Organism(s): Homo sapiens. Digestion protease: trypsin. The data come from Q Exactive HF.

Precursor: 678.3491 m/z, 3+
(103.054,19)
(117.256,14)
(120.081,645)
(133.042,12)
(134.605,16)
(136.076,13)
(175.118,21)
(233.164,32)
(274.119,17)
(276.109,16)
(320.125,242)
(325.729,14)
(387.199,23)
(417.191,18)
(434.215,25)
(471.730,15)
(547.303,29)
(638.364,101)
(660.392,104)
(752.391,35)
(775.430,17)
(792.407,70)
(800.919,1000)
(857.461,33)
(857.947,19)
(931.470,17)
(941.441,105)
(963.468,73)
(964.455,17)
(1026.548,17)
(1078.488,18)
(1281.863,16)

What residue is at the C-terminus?
R, arginine.

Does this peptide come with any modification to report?
Yes, it has carbamidomethylation on C16.

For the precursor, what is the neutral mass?
2032.025 Da, the result of (m/z minus 1.00728) times 3.

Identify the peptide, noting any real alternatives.
GDFIPGLRVDGMDILC(+57.02)VR
Reliability: 0.99

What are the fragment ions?
800.919: y14(2+), 120.081: imm(F), 320.125: b3, 660.392: y5, 638.364: internal PGLRVD, 963.468: y8, 792.407: y14-17(2+), 752.391: y13(2+), 857.461: y15(2+), 547.303: y4, 434.215: y3, 175.118: y1, 1078.488: y9, 417.191: y3-17, 133.042: imm(C(cam))

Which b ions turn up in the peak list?
b3.

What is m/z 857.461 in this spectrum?
What appears at m/z 857.461 is y15(2+), namely the last 15 residues (IPGLRVDGMDILCVR), charge 2+.

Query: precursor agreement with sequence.
Against the calculated m/z of 678.3484, the error is +1.0 ppm.

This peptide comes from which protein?
Pyruvate dehydrogenase E1 component subunit alpha, somatic form, mitochondrial (PDHA1, P08559), residues 246 to 263.